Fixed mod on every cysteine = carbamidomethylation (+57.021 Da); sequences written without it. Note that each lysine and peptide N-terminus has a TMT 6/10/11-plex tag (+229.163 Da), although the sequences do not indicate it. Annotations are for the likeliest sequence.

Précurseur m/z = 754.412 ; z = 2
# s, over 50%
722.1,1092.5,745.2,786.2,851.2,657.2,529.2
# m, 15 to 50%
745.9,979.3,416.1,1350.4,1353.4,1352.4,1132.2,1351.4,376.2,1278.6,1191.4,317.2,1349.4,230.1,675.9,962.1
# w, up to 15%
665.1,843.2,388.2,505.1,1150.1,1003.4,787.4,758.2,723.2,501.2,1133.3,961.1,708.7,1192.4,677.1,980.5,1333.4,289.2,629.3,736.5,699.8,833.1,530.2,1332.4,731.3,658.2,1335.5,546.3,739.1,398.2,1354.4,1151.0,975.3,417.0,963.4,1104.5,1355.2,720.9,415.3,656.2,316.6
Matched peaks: 376.2 (y1), 505.1 (y2), 665.1 (y3), 722.1 (y4), 851.2 (y5), 979.3 (y6), 1092.5 (y7), 1191.4 (y8), 317.2 (b1), 416.1 (b2), 529.2 (b3), 657.2 (b4), 786.2 (b5), 843.2 (b6), 1003.4 (b7), 1132.2 (b8), 833.1 (y5-H2O), 961.1 (y6-H2O), 962.1 (y6-NH3), 398.2 (b2-H2O), 289.2 (a1), 388.2 (a2), 501.2 (a3), 758.2 (a5), 975.3 (a7), 745.2 (precursor-H2O++), 417.0 (b2 isotope), 530.2 (b3 isotope), 658.2 (b4 isotope), 723.2 (y4 isotope), 787.4 (b5 isotope), 980.5 (y6 isotope), 1133.3 (b8 isotope), 1192.4 (y8 isotope)
ID: SVLQEGCEK
Chance of being right: 99%
Mods: only the fixed ones; Intensity explained: 70%; From protein: Succinate dehydrogenase [ubiquinone] flavoprotein subunit, mitochondrial (Sdha, Q8K2B3); Residues: 530-538

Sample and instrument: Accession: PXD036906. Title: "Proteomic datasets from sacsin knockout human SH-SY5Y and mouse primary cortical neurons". The sample is from Mus musculus. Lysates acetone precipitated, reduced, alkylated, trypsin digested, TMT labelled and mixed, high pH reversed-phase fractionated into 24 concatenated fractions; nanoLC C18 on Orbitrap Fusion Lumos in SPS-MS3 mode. The digestion used trypsin. Fragmentation method: CID. MS2 resolution: low (0.5 m/z tolerance).